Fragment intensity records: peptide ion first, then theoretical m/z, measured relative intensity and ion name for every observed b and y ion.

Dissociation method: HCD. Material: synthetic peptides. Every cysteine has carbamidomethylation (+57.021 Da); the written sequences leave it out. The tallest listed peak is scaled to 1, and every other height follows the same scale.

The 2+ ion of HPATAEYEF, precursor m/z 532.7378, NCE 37
- [166.09,1.00] = y(1)
- [235.12,0.56] = b(2)
- [295.13,0.02] = y(2)
- [306.16,0.06] = b(3)
- [407.20,0.06] = b(4)
- [478.24,0.12] = b(5)
- [607.28,0.53] = b(6)
- [770.35,0.21] = b(7)
- [899.39,0.07] = b(8)

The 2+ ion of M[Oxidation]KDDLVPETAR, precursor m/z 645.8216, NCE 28
- [175.12,0.04] = y(1)
- [246.16,0.01] = y(2)
- [276.14,0.15] = b(2)
- [347.20,0.05] = y(3)
- [391.16,0.08] = b(3)
- [476.25,0.02] = y(4)
- [506.19,0.08] = b(4)
- [572.30,0.05] = y(10)²⁺
- [573.30,1.00] = y(5)
- [619.28,0.09] = b(5)
- [672.37,0.29] = y(6)
- [718.34,0.29] = b(6)
- [785.45,0.16] = y(7)
- [900.48,0.21] = y(8)
- [1015.51,0.48] = y(9)
- [1143.60,0.03] = y(10)

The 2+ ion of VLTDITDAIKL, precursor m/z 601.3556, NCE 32
- [132.10,0.02] = y(1)
- [213.16,0.84] = b(2)
- [260.20,0.57] = y(2)
- [314.21,0.10] = b(3)
- [373.28,0.09] = y(3)
- [429.23,0.11] = b(4)
- [444.32,0.13] = y(4)
- [495.28,0.02] = y(9)²⁺
- [535.81,0.02] = b(10)²⁺
- [542.32,0.02] = b(5)
- [551.82,0.01] = y(10)²⁺
- [559.34,0.12] = y(5)
- [660.39,0.32] = y(6)
- [773.48,0.21] = y(7)
- [829.43,0.02] = b(8)
- [888.50,0.27] = y(8)
- [989.55,1.00] = y(9)
- [1102.64,0.13] = y(10)

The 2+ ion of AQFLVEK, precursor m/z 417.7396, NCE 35
- [147.11,0.66] = y(1)
- [200.10,0.94] = b(2)
- [244.66,0.02] = y(4)²⁺
- [276.16,1.00] = y(2)
- [347.17,0.12] = b(3)
- [375.22,0.93] = y(3)
- [488.31,0.43] = y(4)
- [635.38,0.71] = y(5)
- [763.43,0.03] = y(6)

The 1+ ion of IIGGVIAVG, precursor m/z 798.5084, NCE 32
- [175.11,0.09] = y(2)
- [227.18,0.77] = b(2)
- [246.14,0.09] = y(3)
- [284.20,0.19] = b(3)
- [341.22,0.62] = b(4)
- [440.29,1.00] = b(5)
- [553.37,0.37] = b(6)
- [572.34,0.09] = y(7)
- [624.41,0.57] = b(7)
- [723.48,0.08] = b(8)

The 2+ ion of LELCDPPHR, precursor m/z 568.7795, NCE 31
- [175.12,0.08] = y(1)
- [243.13,0.31] = b(2)
- [253.65,0.04] = y(4)²⁺
- [312.18,0.02] = y(2)
- [356.22,0.06] = b(3)
- [391.17,0.03] = y(6)²⁺
- [409.23,0.04] = y(3)
- [447.72,0.09] = y(7)²⁺
- [506.28,1.00] = y(4)
- [621.31,0.08] = y(5)
- [631.28,0.04] = b(5)
- [781.34,0.15] = y(6)
- [894.43,0.19] = y(7)
- [1023.47,0.04] = y(8)

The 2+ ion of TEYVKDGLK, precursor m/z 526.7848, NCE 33
- [147.11,0.29] = y(1)
- [231.10,0.69] = b(2)
- [260.20,0.03] = y(2)
- [317.22,0.27] = y(3)
- [330.21,0.01] = y(6)²⁺
- [394.16,0.19] = b(3)
- [411.74,0.31] = y(7)²⁺
- [432.25,0.26] = y(4)
- [476.26,0.09] = y(8)²⁺
- [493.23,0.03] = b(4)
- [560.34,0.46] = y(5)
- [659.41,0.43] = y(6)
- [736.35,0.06] = b(6)
- [793.37,0.04] = b(7)
- [822.47,1.00] = y(7)
- [906.46,0.03] = b(8)
- [951.51,0.11] = y(8)

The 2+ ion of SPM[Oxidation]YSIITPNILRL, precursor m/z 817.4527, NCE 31
- [185.09,0.10] = b(2)
- [288.20,0.06] = y(2)
- [332.13,0.23] = b(3)
- [401.29,0.09] = y(3)
- [495.19,0.33] = b(4)
- [514.37,0.02] = y(4)
- [582.22,0.21] = b(5)
- [628.41,0.02] = y(5)
- [695.31,0.11] = b(6)
- [725.47,0.70] = y(6)
- [751.91,0.02] = b(13)²⁺
- [773.94,0.16] = y(13)²⁺
- [808.39,0.07] = b(7)
- [826.51,0.86] = y(7)
- [909.44,0.03] = b(8)
- [939.60,1.00] = y(8)
- [1052.68,0.44] = y(9)
- [1139.71,0.67] = y(10)
- [1302.78,0.37] = y(11)
- [1449.81,0.07] = y(12)

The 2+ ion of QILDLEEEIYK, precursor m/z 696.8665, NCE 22
- [147.11,0.16] = y(1)
- [242.15,0.54] = b(2)
- [310.18,0.38] = y(2)
- [355.23,0.13] = b(3)
- [423.26,0.12] = y(3)
- [462.24,0.03] = y(7)²⁺
- [470.26,0.08] = b(4)
- [519.75,0.02] = y(8)²⁺
- [552.30,0.14] = y(4)
- [576.30,0.31] = y(9)²⁺
- [681.35,0.37] = y(5)
- [712.39,0.03] = b(6)
- [810.39,0.70] = y(6)
- [841.43,0.02] = b(7)
- [923.47,0.50] = y(7)
- [970.47,0.03] = b(8)
- [1038.50,0.76] = y(8)
- [1083.56,0.04] = b(9)
- [1151.58,1.00] = y(9)
- [1246.62,0.02] = b(10)
- [1264.67,0.03] = y(10)

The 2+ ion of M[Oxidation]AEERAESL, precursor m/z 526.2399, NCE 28
- [132.10,0.22] = y(1)
- [219.08,0.36] = b(2)
- [219.13,0.56] = y(2)
- [317.14,0.02] = b(5)²⁺
- [348.12,0.15] = b(3)
- [348.18,0.02] = y(3)
- [352.66,0.03] = b(6)²⁺
- [417.18,0.24] = b(7)²⁺
- [460.69,0.27] = b(8)²⁺
- [477.16,0.02] = b(4)
- [575.31,0.10] = y(5)
- [633.27,0.05] = b(5)
- [704.36,0.39] = y(6)
- [833.40,1.00] = y(7)
- [904.44,0.35] = y(8)
- [920.38,0.22] = b(8)

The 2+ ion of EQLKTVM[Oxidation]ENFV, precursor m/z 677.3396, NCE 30
- [118.09,0.14] = y(1)
- [258.11,0.72] = b(2)
- [265.15,1.00] = y(2)
- [371.19,0.14] = b(3)
- [545.27,0.23] = b(9)²⁺
- [618.80,0.61] = b(10)²⁺
- [846.44,0.19] = b(7)
- [975.48,0.24] = b(8)
- [983.49,0.16] = y(8)
- [1089.52,0.58] = b(9)
- [1096.57,0.16] = y(9)

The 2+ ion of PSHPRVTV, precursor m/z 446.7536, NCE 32
- [110.07,0.37] = imm(H)
- [118.09,0.02] = y(1)
- [185.09,0.04] = b(2)
- [219.13,0.02] = y(2)
- [288.16,0.02] = b(5)²⁺
- [322.15,0.03] = b(3)
- [354.71,0.25] = y(6)²⁺
- [388.21,0.07] = b(7)²⁺
- [398.23,0.08] = y(7)²⁺
- [474.30,0.03] = y(4)
- [571.36,1.00] = y(5)
- [708.42,0.18] = y(6)
- [775.42,0.01] = b(7)
- [795.45,0.25] = y(7)

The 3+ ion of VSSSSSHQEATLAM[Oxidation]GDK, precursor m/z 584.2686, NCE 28
- [147.11,0.02] = y(1)
- [187.11,0.23] = b(2)
- [319.16,0.03] = y(3)
- [325.66,0.01] = y(6)²⁺
- [466.20,0.03] = y(4)
- [537.23,0.08] = y(5)
- [551.24,0.01] = b(11)²⁺
- [608.78,0.06] = y(11)²⁺
- [650.32,0.05] = y(6)
- [652.30,0.05] = y(12)²⁺
- [695.82,0.09] = y(13)²⁺
- [739.33,0.17] = y(14)²⁺
- [751.37,0.17] = y(7)
- [782.85,0.95] = y(15)²⁺
- [800.35,0.02] = b(8)
- [822.40,0.05] = y(8)
- [826.37,1.00] = y(16)²⁺
- [951.45,0.05] = y(9)
- [1079.50,0.04] = y(10)